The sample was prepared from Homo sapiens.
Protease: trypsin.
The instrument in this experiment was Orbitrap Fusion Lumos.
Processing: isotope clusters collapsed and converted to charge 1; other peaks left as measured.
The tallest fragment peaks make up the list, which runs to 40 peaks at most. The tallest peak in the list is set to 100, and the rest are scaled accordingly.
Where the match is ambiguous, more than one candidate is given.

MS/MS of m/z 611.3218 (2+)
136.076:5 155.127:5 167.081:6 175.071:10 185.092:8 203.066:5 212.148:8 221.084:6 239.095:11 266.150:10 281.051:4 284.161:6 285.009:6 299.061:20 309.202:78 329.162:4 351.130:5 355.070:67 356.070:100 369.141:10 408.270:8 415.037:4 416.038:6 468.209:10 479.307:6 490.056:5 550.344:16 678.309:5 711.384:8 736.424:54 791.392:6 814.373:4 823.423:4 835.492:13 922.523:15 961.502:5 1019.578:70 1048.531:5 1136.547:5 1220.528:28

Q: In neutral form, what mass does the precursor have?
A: 1220.629 Da; that is (m/z − 1.00728) times 2.

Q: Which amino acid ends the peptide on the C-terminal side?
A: K = lysine.

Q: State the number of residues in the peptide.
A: 12 residues long.

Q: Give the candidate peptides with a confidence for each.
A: DSPSVWAAVPGK[+8.0142] (near certain)

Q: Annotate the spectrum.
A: 155.127 is y1, 167.081 is int SP-H2O, 175.071 is a2, 185.092 is int SP, 203.066 is b2, 212.148 is y2, 266.150 is int PSV-H2O, 284.161 is int PSV, 309.202 is y3, 329.162 is int WAA, 369.141 is b4-H2O, 408.270 is y4, 468.209 is b5-H2O, 479.307 is y5, 550.344 is y6, 736.424 is y7, 814.373 is b8, 835.492 is y8, 922.523 is y9, 1019.578 is y10

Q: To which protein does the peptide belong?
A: Profilin-1 (PFN1, P07737), residues 27 to 38.

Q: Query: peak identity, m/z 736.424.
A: Peak at m/z 736.424, assigned y7: the last 7 residues (WAAVPGK), charge 1+.